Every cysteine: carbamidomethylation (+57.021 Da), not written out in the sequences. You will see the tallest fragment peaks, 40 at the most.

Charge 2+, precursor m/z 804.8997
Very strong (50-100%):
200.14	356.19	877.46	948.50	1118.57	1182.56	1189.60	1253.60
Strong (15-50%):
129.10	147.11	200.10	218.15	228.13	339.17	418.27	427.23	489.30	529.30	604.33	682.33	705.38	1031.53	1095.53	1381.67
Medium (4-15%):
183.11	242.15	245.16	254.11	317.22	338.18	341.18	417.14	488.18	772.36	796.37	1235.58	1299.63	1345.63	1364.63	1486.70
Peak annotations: y1 +K 147.11 | y2 +A 218.15 | y3 +V 317.22 | y4 +T 418.27 | y5 +A 489.30 | y6 +D 604.33 | y7 +T 705.38 | y9 +AT 877.46 | y10 +A 948.50 | y11 +M[+15.9949] 1095.53 | y12 +S 1182.56 | y13 +A 1253.60 | y14 +Q 1381.67 | b2 +NL 228.13 | b3 +Q 356.19 | b4 +A 427.23 | y1-H2O 129.10 | y11-CH4SO 1031.53 | y12-CH4SO 1118.57 | y13-CH4SO 1189.60 | y14-NH3 1364.63 | y14-H2O²⁺ 682.33 | b3-H2O 338.18 | b3-NH3 339.17 | a2 200.14 | int. QA 200.10 | int. LQ 242.15
Top candidate: NLQASM[+15.9949]AATTDATVAK (prob. 99%)
Modifications: oxidation on M6
Calculated mass: 1607.7825 Da
Share of listed intensity explained: 85%
Bonds covered: 13 of 15
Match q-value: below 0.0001
Protein's organism: Sordaria macrospora
Stretches of unproven order: N1-L2, A8-T9

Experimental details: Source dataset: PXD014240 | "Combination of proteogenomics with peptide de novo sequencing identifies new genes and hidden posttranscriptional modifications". Sampled organism(s): Sordaria macrospora. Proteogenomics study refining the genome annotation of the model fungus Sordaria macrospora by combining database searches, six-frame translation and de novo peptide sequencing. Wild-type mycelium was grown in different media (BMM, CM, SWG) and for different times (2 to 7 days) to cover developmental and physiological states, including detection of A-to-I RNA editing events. The sample: strain: R19027 (wild type); genotype: wild type; genome: PRJNA391581; material: mycelium; time: 7 days; medium: BMM liquid medium; method: trypsin digestion, pH 8. Proteolysis was carried out with trypsin.